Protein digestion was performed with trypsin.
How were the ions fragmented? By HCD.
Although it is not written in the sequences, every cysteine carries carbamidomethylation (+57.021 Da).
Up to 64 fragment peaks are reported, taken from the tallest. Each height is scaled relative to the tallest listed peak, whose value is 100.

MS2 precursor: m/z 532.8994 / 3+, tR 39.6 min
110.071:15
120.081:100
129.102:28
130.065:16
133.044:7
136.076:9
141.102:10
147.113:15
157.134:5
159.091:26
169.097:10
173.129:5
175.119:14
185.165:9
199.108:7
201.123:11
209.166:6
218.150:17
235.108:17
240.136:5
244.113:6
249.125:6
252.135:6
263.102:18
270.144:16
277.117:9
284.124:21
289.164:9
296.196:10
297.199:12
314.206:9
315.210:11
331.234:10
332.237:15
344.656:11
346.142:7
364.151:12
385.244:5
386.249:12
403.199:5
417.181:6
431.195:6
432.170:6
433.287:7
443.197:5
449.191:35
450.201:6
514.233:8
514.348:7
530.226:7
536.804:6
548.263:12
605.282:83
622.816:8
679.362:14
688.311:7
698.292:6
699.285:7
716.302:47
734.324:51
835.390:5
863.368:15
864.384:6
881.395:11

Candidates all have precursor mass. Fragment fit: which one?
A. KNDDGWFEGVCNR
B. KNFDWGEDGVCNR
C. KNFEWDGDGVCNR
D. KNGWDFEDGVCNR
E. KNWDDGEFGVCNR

A.

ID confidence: secure
Peak annotations: 120.081 = imm(F) | 133.044 = imm(C(cam)) | 159.091 = imm(W) | 175.119 = y1 | 249.125 = internal FE-CO | 277.117 = internal FE | 289.164 = y2 | 432.170 = y3-NH3 | 449.191 = y3 | 530.226 = b5 | 548.263 = y4 | 605.282 = y5 | 698.292 = b6-H2O | 716.302 = b6 | 734.324 = y6 | 863.368 = b7 | 881.395 = y7